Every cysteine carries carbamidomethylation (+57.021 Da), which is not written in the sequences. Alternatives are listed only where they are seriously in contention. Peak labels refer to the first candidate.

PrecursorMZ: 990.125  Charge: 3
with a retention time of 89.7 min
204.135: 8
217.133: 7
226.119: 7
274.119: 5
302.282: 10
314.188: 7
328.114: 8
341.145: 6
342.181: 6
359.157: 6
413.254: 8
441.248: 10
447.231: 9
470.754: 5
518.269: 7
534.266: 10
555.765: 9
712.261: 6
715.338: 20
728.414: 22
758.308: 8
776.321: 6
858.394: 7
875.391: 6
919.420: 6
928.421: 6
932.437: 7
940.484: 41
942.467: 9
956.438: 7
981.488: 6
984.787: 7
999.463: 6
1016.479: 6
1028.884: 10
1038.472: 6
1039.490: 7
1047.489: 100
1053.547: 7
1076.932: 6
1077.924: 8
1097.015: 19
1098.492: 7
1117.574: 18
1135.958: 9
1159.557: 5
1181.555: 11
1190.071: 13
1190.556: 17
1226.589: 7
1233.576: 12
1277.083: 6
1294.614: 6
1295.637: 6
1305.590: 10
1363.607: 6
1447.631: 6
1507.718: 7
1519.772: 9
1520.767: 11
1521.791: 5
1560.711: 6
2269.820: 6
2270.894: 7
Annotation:
1047.489 → y18^2
1097.015 → y19^2
1190.071 → y20^2
1233.576 → y21^2
1181.555 → y20-17^2
1305.590 → y23^2
534.266 → y5
447.231 → y4
758.308 → b8-18
204.135 → y2
226.119 → b3-18
1277.083 → y22^2
341.145 → b4-18
359.157 → b4
776.321 → b8
1038.472 → y18-18^2
875.391 → b9
Peptide: VGSDGSSWVPGFFDRGSYQEYLSGWGK, 0.90
PTMs: none | Protein match: Acetyl-CoA carboxylase, partial (ACC, D7FZG6) | Protein's organism: Ectocarpus siliculosus | Observed mass: 2967.353 Da | Order not shown by the fragments: V1-D4, P10-L22, G24-W25, G26-K27

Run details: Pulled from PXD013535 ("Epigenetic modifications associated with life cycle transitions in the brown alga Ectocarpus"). The sample is from Ectocarpus siliculosus. Sample conditions: strain: Ec32; material: histones from isolated nuclei; extract: acid-extracted histones, SDS-PAGE gel band, protease digest. Enzyme: trypsin. The peptide ions were fragmented by HCD; the mass spectrometer was Q Exactive HF-X.